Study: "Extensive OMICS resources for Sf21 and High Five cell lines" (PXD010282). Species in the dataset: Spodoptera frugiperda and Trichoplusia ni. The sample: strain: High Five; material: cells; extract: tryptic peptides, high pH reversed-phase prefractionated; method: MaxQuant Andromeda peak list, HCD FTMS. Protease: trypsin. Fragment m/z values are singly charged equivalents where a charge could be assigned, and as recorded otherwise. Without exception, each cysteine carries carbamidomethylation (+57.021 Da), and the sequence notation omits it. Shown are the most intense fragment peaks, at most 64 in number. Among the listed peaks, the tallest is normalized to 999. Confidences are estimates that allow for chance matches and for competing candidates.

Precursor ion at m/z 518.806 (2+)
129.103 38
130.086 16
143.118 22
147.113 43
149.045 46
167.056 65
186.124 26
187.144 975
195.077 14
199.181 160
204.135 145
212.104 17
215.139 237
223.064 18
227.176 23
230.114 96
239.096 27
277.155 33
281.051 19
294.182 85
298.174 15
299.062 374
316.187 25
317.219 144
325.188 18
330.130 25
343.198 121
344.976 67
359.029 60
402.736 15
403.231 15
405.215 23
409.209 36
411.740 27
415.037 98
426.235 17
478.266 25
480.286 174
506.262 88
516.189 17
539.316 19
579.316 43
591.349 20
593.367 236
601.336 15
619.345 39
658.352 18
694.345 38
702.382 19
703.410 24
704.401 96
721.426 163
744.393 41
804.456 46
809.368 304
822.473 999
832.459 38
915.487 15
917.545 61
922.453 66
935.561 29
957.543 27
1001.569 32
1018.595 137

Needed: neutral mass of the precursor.
Taking the proton mass 1.00728 off the m/z and then multiplying by 2 gives 1035.597 Da.

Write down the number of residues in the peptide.
Residue count: 9.

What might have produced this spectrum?
TLTQLYLGK
Posterior probability: 99%

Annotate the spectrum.
129.103	y1-H2O
130.086	y1-NH3
147.113	y1
186.124	y2-H2O
187.144	a2
204.135	y2
212.104	int TQ-H2O
215.139	b2
230.114	int TQ
277.155	int LY
298.174	b3-H2O
316.187	b3
317.219	y3
325.188	int LTQ-H2O
343.198	int LTQ
402.736	y7-H2O^2
403.231	y7-NH3^2
405.215	int QLY
411.740	y7^2
426.235	b4-H2O
480.286	y4
506.262	int TQLY
539.316	b5-H2O
593.367	y5
702.382	b6-H2O
704.401	y6-NH3
721.426	y6
804.456	y7-H2O
822.473	y7
917.545	y8-H2O
935.561	y8

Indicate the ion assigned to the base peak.
What appears at m/z 822.473 is y7, namely the last 7 residues (TQLYLGK), charge 1+.